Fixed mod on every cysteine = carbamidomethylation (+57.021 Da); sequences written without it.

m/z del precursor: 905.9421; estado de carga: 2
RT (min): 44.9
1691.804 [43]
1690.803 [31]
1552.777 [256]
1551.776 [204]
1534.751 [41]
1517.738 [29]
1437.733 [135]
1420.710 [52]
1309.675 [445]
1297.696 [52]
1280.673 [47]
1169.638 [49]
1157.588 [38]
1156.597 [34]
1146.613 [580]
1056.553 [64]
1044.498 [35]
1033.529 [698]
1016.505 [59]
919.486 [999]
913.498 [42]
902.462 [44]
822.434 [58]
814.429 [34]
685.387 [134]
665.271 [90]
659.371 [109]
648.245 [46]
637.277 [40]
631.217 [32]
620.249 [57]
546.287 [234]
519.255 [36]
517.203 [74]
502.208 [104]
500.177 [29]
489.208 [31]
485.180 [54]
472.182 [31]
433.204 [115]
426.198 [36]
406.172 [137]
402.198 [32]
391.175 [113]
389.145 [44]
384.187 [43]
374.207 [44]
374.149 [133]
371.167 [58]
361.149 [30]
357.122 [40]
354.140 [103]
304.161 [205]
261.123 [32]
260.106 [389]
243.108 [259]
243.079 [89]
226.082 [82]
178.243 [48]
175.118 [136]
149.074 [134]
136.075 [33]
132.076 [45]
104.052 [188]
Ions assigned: Imm-M 104.052 | Imm-Y 136.075 | y1 175.118 | b2-NH3 243.079 | int(QN) 243.108 | b2 260.106 | int(PY) 261.123 | y2 304.161 | b3-NH3 357.122 | int(QNQ) 371.167 | b3 374.149 | int(PYI) 374.207 | int(NQY) 406.172 | y3 433.204 | b4-NH3 485.180 | b4 502.208 | int(NQYL) 519.255 | y4 546.287 | a5 637.277 | b5-NH3 648.245 | y5 659.371 | b5 665.271 | y6 822.434 | y7-NH3 902.462 | y7 919.486 | y8-NH3 1016.505 | y8 1033.529 | y9 1146.613 | y10 1309.675 | y11-NH3 1420.710 | y11 1437.733 | y12-NH3 1534.751 | y12 1551.776 | y12 iso1 1552.777
Peptide call: MQNQYLNPYILEER - 0.99
Formula: C80H123N21O25S
Precursor mass error: -1.3 ppm
Share of listed intensity explained: 79%
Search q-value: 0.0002
Protein match: ATP-dependent Clp protease proteolytic subunit (clpP, A0A2M8M9X5)
Taxon: Prevotella intermedia
Neutral mass: 1809.870 Da
Peptide ends: one end was not made by the enzyme

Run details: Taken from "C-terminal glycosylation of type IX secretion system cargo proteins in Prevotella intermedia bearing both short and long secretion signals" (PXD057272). Sample organism: Prevotella intermedia ATCC 25611 = DSM 20706. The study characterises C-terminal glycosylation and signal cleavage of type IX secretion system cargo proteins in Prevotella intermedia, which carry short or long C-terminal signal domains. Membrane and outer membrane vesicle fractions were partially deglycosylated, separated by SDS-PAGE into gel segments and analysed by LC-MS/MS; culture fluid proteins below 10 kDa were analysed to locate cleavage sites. Recorded for this sample: strain: ATCC 25611; medium: brain-heart infusion and tryptic soy broth with hemin, vitamin K and cysteine; time: 24 h growth. For digestion, trypsin was used. Acquired on Orbitrap Fusion Lumos with HCD.